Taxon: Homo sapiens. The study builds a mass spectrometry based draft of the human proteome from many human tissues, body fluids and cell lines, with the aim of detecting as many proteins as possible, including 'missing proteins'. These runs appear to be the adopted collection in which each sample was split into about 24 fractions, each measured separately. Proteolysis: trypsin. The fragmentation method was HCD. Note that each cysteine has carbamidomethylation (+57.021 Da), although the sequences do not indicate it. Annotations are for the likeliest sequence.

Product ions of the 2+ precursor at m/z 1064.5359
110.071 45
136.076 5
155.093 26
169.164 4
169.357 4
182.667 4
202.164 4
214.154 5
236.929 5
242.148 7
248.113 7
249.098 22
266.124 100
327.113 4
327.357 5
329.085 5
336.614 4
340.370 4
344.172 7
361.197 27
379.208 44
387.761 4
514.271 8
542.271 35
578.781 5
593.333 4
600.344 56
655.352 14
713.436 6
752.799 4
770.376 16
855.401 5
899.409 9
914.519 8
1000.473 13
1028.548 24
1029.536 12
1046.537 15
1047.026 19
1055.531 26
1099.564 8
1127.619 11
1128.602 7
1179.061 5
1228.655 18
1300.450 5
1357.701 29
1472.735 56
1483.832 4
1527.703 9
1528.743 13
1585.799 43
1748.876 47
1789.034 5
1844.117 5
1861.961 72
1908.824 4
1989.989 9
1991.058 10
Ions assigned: 110.071 H immonium | 136.076 Y immonium | 214.154 internal QL-CO | 242.148 internal QL | 248.113 b2-H2O | 249.098 b2-NH3 | 266.124 b2 | 361.197 b3-H2O | 379.208 b3 | 542.271 b4 | 600.344 y5 | 655.352 b5 | 713.436 y6 | 770.376 b6 | 899.409 b7 | 914.519 y8 | 1000.473 b8 | 1028.548 y9 | 1055.531 precursor-NH3^2 | 1127.619 y10 | 1228.655 y11 | 1357.701 y12 | 1472.735 y13 | 1585.799 y14 | 1748.876 y15 | 1861.961 y16 | 1989.989 y17
ID: HQLYIDETVNSNIPTNLR isolated at M+1
Confidence: high, 90%
Mods: none | Molecular formula: C92H147N27O31 | Calculated mass: 2126.0756 Da | Protein match: Fibrinogen beta chain (FGB, P02675) | Protein's organism: Homo sapiens